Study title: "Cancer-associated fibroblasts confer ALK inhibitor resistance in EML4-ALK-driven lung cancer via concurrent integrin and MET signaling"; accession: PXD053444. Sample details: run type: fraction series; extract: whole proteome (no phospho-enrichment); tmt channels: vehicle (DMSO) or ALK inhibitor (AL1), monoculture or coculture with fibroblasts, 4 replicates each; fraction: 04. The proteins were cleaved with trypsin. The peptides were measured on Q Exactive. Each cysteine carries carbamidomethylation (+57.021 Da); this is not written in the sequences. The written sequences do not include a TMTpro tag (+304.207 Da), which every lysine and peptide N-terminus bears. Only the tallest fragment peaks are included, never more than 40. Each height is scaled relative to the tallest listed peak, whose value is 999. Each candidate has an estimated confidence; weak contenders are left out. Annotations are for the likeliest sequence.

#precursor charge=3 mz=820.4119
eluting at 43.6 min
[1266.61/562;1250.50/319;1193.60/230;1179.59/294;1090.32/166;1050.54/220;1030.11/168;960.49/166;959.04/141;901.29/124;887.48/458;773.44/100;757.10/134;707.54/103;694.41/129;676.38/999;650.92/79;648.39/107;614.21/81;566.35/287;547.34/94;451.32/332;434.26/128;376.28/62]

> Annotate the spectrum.
y1+ +K 451.32
y2+ +D 566.35
y3+ +Q 694.41
y8+ 1193.60
b1+ +E 434.26
b2+ +I 547.34
b3+ +E 676.38
b4+ +P 773.44
b5+ +N 887.48
b6+ +Y 1050.54
b7+ +E 1179.59
b8+ +S 1266.61
a3+ 648.39

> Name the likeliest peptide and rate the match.
- EIEPNYESPSSNNQDK - very high, 99%

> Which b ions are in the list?
b1, b2, b3, b4, b5, b6, b7 and b8.

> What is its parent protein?
Inactive tyrosine-protein kinase PEAK1 (PEAK1, Q9H792), residues 382 to 397.